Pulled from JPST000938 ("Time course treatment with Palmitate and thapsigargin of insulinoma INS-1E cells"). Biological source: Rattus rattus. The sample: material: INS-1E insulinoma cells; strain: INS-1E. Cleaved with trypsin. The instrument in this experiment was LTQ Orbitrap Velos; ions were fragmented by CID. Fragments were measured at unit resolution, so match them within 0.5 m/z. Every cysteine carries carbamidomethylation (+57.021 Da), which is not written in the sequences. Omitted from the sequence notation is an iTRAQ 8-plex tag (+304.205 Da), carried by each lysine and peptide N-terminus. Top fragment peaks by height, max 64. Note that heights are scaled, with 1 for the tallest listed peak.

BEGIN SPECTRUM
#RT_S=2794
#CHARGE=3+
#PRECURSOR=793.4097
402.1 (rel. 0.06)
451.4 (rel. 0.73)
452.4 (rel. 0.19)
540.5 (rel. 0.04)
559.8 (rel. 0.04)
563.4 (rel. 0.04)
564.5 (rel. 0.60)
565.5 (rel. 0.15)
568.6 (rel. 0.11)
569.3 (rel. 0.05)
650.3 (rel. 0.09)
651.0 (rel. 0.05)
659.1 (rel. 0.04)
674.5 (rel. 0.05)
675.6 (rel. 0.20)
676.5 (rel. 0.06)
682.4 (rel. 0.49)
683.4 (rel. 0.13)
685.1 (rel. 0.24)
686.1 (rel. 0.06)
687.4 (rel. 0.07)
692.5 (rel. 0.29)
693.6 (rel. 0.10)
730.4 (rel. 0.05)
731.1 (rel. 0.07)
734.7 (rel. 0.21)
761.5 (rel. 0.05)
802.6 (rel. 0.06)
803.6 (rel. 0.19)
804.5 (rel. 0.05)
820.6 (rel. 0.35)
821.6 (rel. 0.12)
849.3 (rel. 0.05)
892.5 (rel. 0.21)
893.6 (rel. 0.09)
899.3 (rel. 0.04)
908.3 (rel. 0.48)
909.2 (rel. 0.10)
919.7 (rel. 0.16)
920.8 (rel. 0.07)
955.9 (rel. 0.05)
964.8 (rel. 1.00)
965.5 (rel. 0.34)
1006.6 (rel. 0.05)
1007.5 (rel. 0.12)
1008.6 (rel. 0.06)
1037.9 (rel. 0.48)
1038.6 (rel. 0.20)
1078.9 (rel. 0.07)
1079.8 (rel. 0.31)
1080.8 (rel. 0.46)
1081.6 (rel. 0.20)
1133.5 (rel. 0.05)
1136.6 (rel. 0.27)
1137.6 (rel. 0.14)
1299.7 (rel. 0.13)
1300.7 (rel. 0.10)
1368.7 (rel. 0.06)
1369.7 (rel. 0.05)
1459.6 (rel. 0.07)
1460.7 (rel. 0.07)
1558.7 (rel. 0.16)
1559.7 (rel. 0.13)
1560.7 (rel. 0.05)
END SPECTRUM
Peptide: M[Oxidation]TEPIDEYCVQQLK 95%
Modified residues: oxidation on M1 | Molecular formula: C89[13C]14H168N24[15N]2O33S2 | Calculated mass: 2377.2119 Da
Peaks accounted for: y1 (451.4), y6^2+ (540.5), b7-H2O^2+ (559.8), y2 (564.5), y2 isotope (565.5), b8^2+ (650.3), y3-H2O (674.5), y3-NH3 (675.6), y3-NH3 isotope (676.5), b3 (682.4), b3 isotope (683.4), y3 (692.5), y3 isotope (693.6), b9^2+ (730.4), b4-H2O (761.5), y4-H2O (802.6), y4-NH3 (803.6), y4-NH3 isotope (804.5), y4 (820.6), y4 isotope (821.6), b5 (892.5), b5 isotope (893.6), b12^2+ (908.3), y5 (919.7), y5 isotope (920.8), b13^2+ (964.8), b6 (1007.5), b6 isotope (1008.6), y6 (1079.8), b7 (1136.6), b7 isotope (1137.6), b8 (1299.7), b8 isotope (1300.7), b9 (1459.6), b9 isotope (1460.7), b10 (1558.7), b10 isotope (1559.7)